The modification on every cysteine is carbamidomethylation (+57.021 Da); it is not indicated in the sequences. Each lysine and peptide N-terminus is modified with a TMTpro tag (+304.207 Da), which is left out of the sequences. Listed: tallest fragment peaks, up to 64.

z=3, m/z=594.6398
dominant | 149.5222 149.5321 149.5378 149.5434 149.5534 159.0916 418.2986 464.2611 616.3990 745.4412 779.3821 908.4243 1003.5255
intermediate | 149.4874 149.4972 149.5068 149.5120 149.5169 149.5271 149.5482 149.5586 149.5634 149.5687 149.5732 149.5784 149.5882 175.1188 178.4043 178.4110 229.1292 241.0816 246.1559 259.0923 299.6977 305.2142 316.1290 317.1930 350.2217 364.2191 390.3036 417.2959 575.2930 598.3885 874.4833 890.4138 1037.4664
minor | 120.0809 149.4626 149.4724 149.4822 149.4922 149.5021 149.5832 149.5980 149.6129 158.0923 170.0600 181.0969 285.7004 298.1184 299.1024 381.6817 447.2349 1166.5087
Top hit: LPTEEEWEFAAR
Estimated confidence: almost certain, 99%
Mods: only the fixed ones | Precursor mass error: +1.1 ppm | Share of listed intensity explained: 57% | Protein: Inactive C-alpha-formylglycine-generating enzyme 2 (SUMF2, Q8NBJ7) | Location: 163-174 | Protein's organism: Homo sapiens | Measured neutral mass: 1780.898 Da
Assigned peaks: F immonium 120.0809, y1-17 158.0923, W immonium 159.0916, y1 175.1188, y2-17 229.1292, int(EE-18) 241.0816, y2 246.1559, int(EE) 259.0923, int(EW-18) 298.1184, intact tag 305.2142, int(EW) 316.1290, y3 317.1930, y6-17^2 381.6817, a1 390.3036, b1 418.2986, y4-17 447.2349, y4 464.2611, y5-18 575.2930, b3-18 598.3885, b3 616.3990, b4 745.4412, y6 779.3821, b5 874.4833, y7-18 890.4138, y7 908.4243, b6 1003.5255, y8 1037.4664, y9 1166.5087

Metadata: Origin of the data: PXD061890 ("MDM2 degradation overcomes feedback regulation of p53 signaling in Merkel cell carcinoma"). This one is from Homo sapiens. Protein digestion was performed with trypsin. MS2 spectra: HCD, acquired on Orbitrap Fusion Lumos.